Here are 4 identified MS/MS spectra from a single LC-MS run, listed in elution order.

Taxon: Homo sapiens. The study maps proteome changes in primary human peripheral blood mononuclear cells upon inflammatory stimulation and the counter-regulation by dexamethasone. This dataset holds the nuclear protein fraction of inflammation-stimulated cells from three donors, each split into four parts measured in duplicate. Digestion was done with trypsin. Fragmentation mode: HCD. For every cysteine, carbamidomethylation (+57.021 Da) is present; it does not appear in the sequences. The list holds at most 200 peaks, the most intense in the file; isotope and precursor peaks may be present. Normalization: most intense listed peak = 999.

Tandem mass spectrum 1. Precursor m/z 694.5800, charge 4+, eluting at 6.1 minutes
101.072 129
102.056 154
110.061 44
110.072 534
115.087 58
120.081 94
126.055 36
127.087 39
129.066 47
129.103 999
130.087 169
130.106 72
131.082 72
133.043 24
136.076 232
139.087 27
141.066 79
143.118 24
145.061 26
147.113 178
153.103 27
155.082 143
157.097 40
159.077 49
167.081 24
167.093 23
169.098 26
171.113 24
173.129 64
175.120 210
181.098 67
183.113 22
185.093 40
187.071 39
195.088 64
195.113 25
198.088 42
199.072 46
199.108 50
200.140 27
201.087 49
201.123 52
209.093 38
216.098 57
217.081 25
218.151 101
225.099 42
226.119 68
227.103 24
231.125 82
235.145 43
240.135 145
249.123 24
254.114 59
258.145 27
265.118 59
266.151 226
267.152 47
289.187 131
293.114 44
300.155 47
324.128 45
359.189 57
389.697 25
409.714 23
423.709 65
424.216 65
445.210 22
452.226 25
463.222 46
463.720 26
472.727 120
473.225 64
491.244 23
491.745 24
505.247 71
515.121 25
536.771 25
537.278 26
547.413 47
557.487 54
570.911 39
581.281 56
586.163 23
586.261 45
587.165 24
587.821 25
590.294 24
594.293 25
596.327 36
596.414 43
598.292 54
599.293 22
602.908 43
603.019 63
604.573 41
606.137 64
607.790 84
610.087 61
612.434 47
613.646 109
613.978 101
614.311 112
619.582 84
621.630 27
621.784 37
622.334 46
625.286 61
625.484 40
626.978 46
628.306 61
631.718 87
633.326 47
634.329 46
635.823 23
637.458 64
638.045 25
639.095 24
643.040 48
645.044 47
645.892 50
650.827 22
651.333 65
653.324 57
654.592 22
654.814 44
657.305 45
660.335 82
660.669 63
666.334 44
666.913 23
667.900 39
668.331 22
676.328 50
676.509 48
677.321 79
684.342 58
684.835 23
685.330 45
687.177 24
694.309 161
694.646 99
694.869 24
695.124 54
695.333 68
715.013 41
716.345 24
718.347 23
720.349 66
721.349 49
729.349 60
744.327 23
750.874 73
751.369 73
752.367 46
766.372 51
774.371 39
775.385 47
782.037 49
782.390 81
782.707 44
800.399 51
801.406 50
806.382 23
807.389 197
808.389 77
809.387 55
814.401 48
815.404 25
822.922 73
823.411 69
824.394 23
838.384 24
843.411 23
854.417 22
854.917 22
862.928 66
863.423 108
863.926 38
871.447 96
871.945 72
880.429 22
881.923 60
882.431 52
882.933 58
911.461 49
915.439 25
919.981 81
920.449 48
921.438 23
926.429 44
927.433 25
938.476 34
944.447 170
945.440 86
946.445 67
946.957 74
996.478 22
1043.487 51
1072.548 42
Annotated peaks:
y(1) 147.113
y(2) 218.151
y(3) 289.187
y(6) 633.326
y(7) 720.349
y(8) 807.389
y(9) 944.447
y(9)^2+ 472.727
y(10) 1072.548
y(10)^2+ 536.771
y(12)^2+ 650.827
y(14)^2+ 750.874
y(15)^2+ 800.399
y(16)^2+ 881.923
y(19)^2+ 1043.487
b(19)^3+ 715.013
y(1)-18 129.103
y(1)-17 130.087
y(2)-18 200.140
y(2)-17 201.123
y(9)-18 926.429
int(SAV-18) 240.135
int(SAV) 258.145
int(VAE) 300.155
int(EYVA) 463.222
immonium Q 101.072
immonium E 102.056
immonium H 110.072
immonium Y 136.076
y(1)-18 13C 130.106
y(9)^2+ 13C 473.225
y(10)^2+ 13C 537.278
y(7) 13C 721.349
y(14)^2+ 13C 751.369
y(8) 13C 808.389
y(8) 13C2 809.387
y(16)^2+ 13C 882.431
y(16)^2+ 13C2 882.933
y(9)-18 13C 927.433
First choice: [+42.0106]-M[+15.9949]DKSAVGHEYVAEVEKHSSQTDAAK
ID confidence: high
Could also be: nothing close
Matched intensity: 36%
Species: Homo sapiens
Stretches of unproven order: M1-V6, G7-E9, A12-E13, V14-E15, Q20-D22

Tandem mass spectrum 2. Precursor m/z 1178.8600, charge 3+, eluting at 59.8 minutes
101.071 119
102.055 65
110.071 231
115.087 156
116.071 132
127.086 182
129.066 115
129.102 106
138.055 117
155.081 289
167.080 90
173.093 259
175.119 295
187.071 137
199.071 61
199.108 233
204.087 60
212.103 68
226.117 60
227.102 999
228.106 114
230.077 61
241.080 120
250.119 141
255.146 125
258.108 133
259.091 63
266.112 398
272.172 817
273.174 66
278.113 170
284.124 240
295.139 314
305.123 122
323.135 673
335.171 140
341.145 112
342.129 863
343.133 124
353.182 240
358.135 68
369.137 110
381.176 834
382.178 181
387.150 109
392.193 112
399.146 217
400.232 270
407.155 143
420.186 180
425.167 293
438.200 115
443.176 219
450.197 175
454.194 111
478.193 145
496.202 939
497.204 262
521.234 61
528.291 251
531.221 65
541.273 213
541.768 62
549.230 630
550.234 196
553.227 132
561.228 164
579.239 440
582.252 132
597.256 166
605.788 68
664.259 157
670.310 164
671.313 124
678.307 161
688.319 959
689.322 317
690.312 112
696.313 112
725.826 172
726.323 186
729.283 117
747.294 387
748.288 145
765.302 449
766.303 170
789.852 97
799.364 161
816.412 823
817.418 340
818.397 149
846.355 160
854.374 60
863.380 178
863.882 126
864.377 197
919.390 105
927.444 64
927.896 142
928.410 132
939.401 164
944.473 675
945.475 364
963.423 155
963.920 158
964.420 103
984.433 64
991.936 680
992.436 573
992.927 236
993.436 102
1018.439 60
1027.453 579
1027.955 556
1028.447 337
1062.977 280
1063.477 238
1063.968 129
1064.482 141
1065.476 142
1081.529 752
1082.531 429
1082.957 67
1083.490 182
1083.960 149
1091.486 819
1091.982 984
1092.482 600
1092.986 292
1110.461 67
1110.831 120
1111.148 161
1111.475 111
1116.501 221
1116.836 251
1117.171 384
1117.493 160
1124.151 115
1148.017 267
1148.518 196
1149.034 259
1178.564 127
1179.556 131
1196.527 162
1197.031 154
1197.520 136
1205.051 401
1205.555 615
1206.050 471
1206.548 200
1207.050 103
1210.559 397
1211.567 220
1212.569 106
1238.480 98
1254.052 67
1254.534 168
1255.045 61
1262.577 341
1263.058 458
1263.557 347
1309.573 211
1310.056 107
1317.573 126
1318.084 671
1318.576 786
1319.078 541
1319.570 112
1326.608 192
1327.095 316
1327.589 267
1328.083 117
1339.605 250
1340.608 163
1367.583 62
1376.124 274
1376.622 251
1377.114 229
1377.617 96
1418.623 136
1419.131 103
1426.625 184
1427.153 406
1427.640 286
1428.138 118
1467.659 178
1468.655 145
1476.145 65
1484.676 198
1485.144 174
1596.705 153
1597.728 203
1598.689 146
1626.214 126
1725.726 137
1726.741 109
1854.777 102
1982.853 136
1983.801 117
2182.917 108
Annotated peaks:
y(1) 175.119
y(2) 272.172
y(3) 400.232
y(4) 528.291
y(5) 688.319
y(6) 816.412
y(7) 944.473
y(8) 1081.529
y(8)^2+ 541.273
y(9) 1210.559
y(9)^2+ 605.788
y(10) 1339.605
y(10)^2+ 670.310
y(11) 1467.659
y(12) 1596.705
y(13) 1725.726
y(13)^2+ 863.380
y(14) 1854.777
y(14)^2+ 927.896
y(15)^2+ 963.423
y(16) 1982.853
y(16)^2+ 991.936
y(17)^2+ 1027.453
y(18)^2+ 1062.977
y(19)^2+ 1091.486
y(20)^2+ 1148.017
y(21)^2+ 1205.051
y(22)^2+ 1262.577
y(23)^2+ 1326.608
y(24)^2+ 1376.124
y(25)^2+ 1426.625
y(30)^3+ 1116.501
b(2) 187.071
b(3) 284.124
b(4) 341.145
b(5) 438.200
y(2)-17 255.146
y(7)-17 927.444
y(11)-17^2+ 725.826
y(12)-18^2+ 789.852
y(13)-18^2+ 854.374
y(14)-17^2+ 919.390
y(17)-18^2+ 1018.439
y(19)-17^2+ 1082.957
y(21)-17^2+ 1196.527
y(22)-17^2+ 1254.052
y(23)-18^2+ 1317.573
y(23)-17^2+ 1318.084
y(24)-17^2+ 1367.583
b(3)-18 266.112
b(4)-18 323.135
b(5)-18 420.186
b(6)-18 549.230
b(7)-18 664.259
b(8)-18 765.302
b(9)-18 864.377
a(1) 102.055
int(GP-28) 127.086
int(GA) 129.066
int(GP) 155.081
int(PE-28) 199.108
int(GPG) 212.103
int(QP) 226.117
int(PE) 227.102
int(DN) 230.077
int(EE-18) 241.080
int(EQ) 258.108
int(EE) 259.091
int(PED) 342.129
int(QDN) 358.135
int(EEQ-18) 369.137
int(PGPE) 381.176
int(EEQ) 387.150
int(PEDT) 443.176
int(PGPED) 496.202
int(PGPEDT) 597.256
immonium Q 101.071
immonium H 110.071
int(PE) 13C 228.106
y(2) 13C 273.174
int(PED) 13C 343.133
int(PGPE) 13C 382.178
int(PGPED) 13C 497.204
b(6)-18 13C 550.234
y(5) 13C 689.322
y(11)-17^2+ 13C 726.323
b(8)-18 13C 766.303
y(6) 13C 817.418
y(13)^2+ 13C 863.882
y(7) 13C 945.475
y(15)^2+ 13C 963.920
y(15)^2+ 13C2 964.420
y(16)^2+ 13C 992.436
y(17)^2+ 13C 1027.955
y(18)^2+ 13C 1063.477
y(8) 13C 1082.531
y(19)^2+ 13C 1091.982
y(19)^2+ 13C2 1092.482
y(19)^2+ 13C3 1092.986
y(30)^3+ 13C 1116.836
y(30)^3+ 13C2 1117.171
y(20)^2+ 13C 1148.518
y(21)-17^2+ 13C 1197.031
y(21)^2+ 13C 1205.555
y(21)^2+ 13C2 1206.050
y(21)^2+ 13C3 1206.548
y(9) 13C 1211.567
y(9) 13C2 1212.569
y(23)-17^2+ 13C 1318.576
y(23)-17^2+ 13C2 1319.078
y(23)-17^2+ 13C3 1319.570
y(10) 13C 1340.608
y(24)^2+ 13C 1376.622
y(24)^2+ 13C2 1377.114
y(24)^2+ 13C3 1377.617
y(11) 13C 1468.655
y(13) 13C 1726.741
First choice: EGPGPEDTVQDNLGAAGAEEEQEEHQKCQQPR with an M+1 precursor
ID confidence: high
Could also be: nothing close
Matched intensity: 71%
Species: Homo sapiens
Stretches of unproven order: E1-G2, E6-D7

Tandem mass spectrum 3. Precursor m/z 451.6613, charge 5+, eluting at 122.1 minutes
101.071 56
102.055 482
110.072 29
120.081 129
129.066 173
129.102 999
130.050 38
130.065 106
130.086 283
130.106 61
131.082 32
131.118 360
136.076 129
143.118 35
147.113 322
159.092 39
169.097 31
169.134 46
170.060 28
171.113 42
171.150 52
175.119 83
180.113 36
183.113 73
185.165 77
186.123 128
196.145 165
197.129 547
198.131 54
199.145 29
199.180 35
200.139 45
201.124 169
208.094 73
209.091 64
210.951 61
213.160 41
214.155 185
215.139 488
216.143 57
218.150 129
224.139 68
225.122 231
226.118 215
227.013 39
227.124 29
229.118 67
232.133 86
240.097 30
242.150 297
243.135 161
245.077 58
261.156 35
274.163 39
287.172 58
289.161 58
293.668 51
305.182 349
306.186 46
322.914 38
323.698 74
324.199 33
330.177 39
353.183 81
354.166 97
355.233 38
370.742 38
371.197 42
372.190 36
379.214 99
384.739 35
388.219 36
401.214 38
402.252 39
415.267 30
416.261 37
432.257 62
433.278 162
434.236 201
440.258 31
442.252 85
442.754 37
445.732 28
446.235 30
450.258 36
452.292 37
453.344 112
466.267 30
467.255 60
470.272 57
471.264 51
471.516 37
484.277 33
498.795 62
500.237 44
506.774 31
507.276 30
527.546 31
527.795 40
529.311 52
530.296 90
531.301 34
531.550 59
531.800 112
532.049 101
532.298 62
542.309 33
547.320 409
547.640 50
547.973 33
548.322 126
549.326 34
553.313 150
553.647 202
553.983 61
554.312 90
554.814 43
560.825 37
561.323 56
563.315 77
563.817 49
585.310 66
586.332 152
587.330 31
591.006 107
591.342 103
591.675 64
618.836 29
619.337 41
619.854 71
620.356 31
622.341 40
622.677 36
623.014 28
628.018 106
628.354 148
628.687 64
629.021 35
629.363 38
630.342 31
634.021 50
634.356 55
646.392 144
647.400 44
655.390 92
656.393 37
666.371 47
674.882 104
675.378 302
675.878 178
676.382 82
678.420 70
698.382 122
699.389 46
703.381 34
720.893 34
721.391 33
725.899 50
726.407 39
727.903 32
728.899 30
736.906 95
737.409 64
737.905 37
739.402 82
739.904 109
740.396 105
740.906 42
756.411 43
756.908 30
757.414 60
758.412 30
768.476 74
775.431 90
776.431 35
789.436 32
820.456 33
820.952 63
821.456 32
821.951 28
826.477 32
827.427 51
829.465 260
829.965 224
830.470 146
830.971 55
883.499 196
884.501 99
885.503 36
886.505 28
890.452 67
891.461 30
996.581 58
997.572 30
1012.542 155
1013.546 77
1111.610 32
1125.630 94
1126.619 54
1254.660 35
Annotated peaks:
y(1) 147.113
y(2) 218.150
y(3) 305.182
y(4) 433.278
y(5) 547.320
y(5)^2+ 274.163
y(5)^3+ 183.113
y(6) 646.392
y(6)^2+ 323.698
y(7) 775.431
y(7)^2+ 388.219
y(8) 890.452
y(8)^2+ 445.732
y(13)^2+ 736.906
y(15)^2+ 829.465
y(15)^3+ 553.313
y(16)^3+ 591.006
y(17)^3+ 634.021
b(2) 242.150
b(3) 355.233
b(4) 484.277
y(1)-18 129.102
y(1)-17 130.086
y(2)-18 200.139
y(2)-17 201.124
y(3)-18 287.172
y(4)-18 415.267
y(5)-18 529.311
y(5)-17 530.296
y(7)-18 757.414
y(7)-18^2+ 379.214
y(13)-18^2+ 727.903
y(15)-18^2+ 820.456
y(15)-17^2+ 820.952
b(2)-18 224.139
b(2)-17 225.122
b(4)-18 466.267
a(2) 214.155
int(NKS) 330.177
int(NKSA) 401.214
int(LRAE) 470.272
immonium Q 101.071
immonium E 102.055
y(3) 13C 306.186
y(6)^2+ 13C 324.199
y(8)^2+ 13C 446.235
y(5)-17 13C 531.301
y(5) 13C 548.322
y(5) 13C2 549.326
y(15)^3+ 13C 553.647
y(15)^3+ 13C2 553.983
y(16)^3+ 13C 591.342
y(16)^3+ 13C2 591.675
y(17)^3+ 13C 634.356
y(6) 13C 647.400
y(13)^2+ 13C 737.409
y(13)^2+ 13C2 737.905
y(7)-18 13C 758.412
y(7) 13C 776.431
y(15)-17^2+ 13C 821.456
y(15)-17^2+ 13C2 821.951
y(15)^2+ 13C 829.965
y(15)^2+ 13C2 830.470
y(15)^2+ 13C3 830.971
y(8) 13C 891.461
First choice: LQIEIGKLRAELDEVNKSAK
ID confidence: very high
Could also be: nothing close
Matched intensity: 43%
Species: Homo sapiens
Stretches of unproven order: L1-Q2, G6-K7, L8-L12

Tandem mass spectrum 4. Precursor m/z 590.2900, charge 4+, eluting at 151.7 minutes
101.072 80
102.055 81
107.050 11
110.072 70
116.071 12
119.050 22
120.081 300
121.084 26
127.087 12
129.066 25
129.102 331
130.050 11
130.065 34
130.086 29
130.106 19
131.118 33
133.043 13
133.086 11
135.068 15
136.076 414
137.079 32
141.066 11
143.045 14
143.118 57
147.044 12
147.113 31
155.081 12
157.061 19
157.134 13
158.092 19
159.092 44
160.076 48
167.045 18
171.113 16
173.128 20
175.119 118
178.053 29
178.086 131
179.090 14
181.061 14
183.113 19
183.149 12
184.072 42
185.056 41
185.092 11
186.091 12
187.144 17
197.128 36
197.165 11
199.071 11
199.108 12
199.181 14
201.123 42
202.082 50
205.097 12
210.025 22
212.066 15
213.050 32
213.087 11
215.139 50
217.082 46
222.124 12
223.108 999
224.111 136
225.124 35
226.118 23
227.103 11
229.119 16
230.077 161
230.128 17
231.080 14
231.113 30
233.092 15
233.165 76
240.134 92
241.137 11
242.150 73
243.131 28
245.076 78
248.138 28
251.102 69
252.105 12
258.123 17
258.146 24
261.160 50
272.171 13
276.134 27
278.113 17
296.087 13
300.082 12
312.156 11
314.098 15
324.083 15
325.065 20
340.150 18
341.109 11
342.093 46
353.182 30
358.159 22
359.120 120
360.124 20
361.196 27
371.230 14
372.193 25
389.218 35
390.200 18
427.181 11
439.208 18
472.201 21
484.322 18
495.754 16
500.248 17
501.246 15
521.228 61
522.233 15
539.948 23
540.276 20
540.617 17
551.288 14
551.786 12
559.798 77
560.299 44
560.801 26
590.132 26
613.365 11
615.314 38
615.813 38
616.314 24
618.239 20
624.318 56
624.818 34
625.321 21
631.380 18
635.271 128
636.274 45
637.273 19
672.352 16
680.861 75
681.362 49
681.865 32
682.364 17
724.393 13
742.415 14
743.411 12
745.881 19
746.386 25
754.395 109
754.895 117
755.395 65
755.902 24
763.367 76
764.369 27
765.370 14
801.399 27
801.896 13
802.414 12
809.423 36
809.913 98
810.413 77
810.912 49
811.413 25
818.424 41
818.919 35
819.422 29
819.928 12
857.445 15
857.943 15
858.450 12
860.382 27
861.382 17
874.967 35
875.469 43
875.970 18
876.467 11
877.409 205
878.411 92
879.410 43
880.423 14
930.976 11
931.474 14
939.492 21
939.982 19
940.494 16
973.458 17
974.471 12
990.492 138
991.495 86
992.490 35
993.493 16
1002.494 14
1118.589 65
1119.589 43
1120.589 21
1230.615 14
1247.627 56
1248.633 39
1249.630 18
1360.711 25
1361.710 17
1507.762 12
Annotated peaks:
y(1) 175.119
y(2) 361.196
y(3) 521.228
y(4) 635.271
y(5) 763.367
y(6) 877.409
y(6)^2+ 439.208
y(7) 990.492
y(7)^2+ 495.754
y(8) 1118.589
y(8)^2+ 559.798
y(9) 1247.627
y(9)^2+ 624.318
y(10) 1360.711
y(10)^2+ 680.861
y(11)^2+ 754.395
y(12)^2+ 818.424
y(13)^2+ 874.967
y(14)^2+ 939.492
b(2) 251.102
y(1)-17 158.092
y(4)-17 618.239
y(6)-17 860.382
y(7)-17 973.458
y(8)-17^2+ 551.288
y(9)-17 1230.615
y(9)-18^2+ 615.314
y(10)-17^2+ 672.352
y(11)-17^2+ 745.881
y(12)-18^2+ 809.423
y(12)-17^2+ 809.913
y(14)-17^2+ 930.976
b(2)-18 233.092
a(2) 223.108
int(ND-28) 202.082
int(EL-28) 215.139
int(DE-28) 217.082
int(EL-18) 225.124
int(ND) 230.077
int(FL-28) 233.165
int(EK-18) 240.134
int(LQ) 242.150
int(EL) 243.131
int(DE) 245.076
int(QF-28) 248.138
int(EK) 258.146
int(FL) 261.160
int(QF) 276.134
int(YN) 278.113
int(DEL-18) 340.150
int(NDE-18) 341.109
int(DEL) 358.159
int(NDE) 359.120
int(LEK) 371.230
int(FLE-18) 372.193
int(LQF) 389.218
int(FLE) 390.200
int(NDEL) 472.201
int(KINK) 484.322
immonium Q 101.072
immonium E 102.055
immonium F 120.081
immonium C(cam) 133.043
immonium Y 136.076
immonium W 159.092
immonium F 13C 121.084
immonium Y 13C 137.079
a(2) 13C 224.111
int(ND) 13C 231.080
int(EK-18) 13C 241.137
b(2) 13C 252.105
int(NDE) 13C 360.124
y(3) 13C 522.233
y(8)-17^2+ 13C 551.786
y(8)^2+ 13C 560.299
y(8)^2+ 13C2 560.801
y(9)-18^2+ 13C 615.813
y(9)-18^2+ 13C2 616.314
y(9)^2+ 13C 624.818
y(9)^2+ 13C2 625.321
y(4) 13C 636.274
y(4) 13C2 637.273
y(10)^2+ 13C 681.362
y(10)^2+ 13C2 681.865
y(10)^2+ 13C3 682.364
y(11)-17^2+ 13C 746.386
y(11)^2+ 13C 754.895
y(11)^2+ 13C2 755.395
y(11)^2+ 13C3 755.902
y(5) 13C 764.369
y(5) 13C2 765.370
y(12)-17^2+ 13C 810.413
y(12)-17^2+ 13C2 810.912
y(12)-17^2+ 13C3 811.413
y(12)^2+ 13C 818.919
y(12)^2+ 13C2 819.422
y(12)^2+ 13C3 819.928
y(6)-17 13C 861.382
y(13)^2+ 13C 875.469
y(13)^2+ 13C2 875.970
y(13)^2+ 13C3 876.467
y(6) 13C 878.411
y(6) 13C2 879.410
y(14)-17^2+ 13C 931.474
y(7) 13C 991.495
y(7) 13C2 992.490
y(7) 13C3 993.493
y(8) 13C 1119.589
y(8) 13C2 1120.589
y(9) 13C 1248.633
y(9) 13C2 1249.630
y(10) 13C 1361.710
First choice: SYNDELQFLEKINKNCWR with an M+1 precursor
ID confidence: high
Could also be: nothing close
Matched intensity: 75%
Species: Homo sapiens
Stretches of unproven order: S1-Y2, N3-D4